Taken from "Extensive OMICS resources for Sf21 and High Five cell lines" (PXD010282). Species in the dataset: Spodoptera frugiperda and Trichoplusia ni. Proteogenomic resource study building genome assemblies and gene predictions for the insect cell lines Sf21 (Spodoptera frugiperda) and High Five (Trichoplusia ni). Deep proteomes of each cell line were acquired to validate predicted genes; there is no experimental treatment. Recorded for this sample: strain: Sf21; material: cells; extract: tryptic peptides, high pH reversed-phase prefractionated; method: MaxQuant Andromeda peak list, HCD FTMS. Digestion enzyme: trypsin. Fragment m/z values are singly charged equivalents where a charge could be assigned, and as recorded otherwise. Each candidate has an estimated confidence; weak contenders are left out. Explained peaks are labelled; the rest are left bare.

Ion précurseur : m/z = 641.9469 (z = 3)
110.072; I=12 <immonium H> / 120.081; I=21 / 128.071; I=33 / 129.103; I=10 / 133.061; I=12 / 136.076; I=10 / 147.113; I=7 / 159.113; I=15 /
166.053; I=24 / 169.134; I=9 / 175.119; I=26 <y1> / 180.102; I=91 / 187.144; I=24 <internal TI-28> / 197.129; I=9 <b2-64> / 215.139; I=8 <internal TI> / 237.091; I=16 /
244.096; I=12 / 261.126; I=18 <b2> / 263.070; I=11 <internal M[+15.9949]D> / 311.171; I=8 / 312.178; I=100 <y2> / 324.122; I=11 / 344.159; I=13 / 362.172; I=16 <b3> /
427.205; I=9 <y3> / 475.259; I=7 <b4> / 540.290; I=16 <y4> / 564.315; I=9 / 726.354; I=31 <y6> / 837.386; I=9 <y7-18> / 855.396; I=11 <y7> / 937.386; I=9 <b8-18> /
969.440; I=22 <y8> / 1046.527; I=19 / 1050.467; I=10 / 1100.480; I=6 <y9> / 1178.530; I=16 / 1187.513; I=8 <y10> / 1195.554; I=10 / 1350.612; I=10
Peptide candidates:
1. LM[+15.9949]TIM[+15.9949]DSMNEGELDHR (99%)
Mods: oxidation on M2 and oxidation on M5
Error: +0.8 ppm
Share of listed intensity explained: 49%
Cleavages seen: 12 of 15
Precursor neutral mass: 1922.819 Da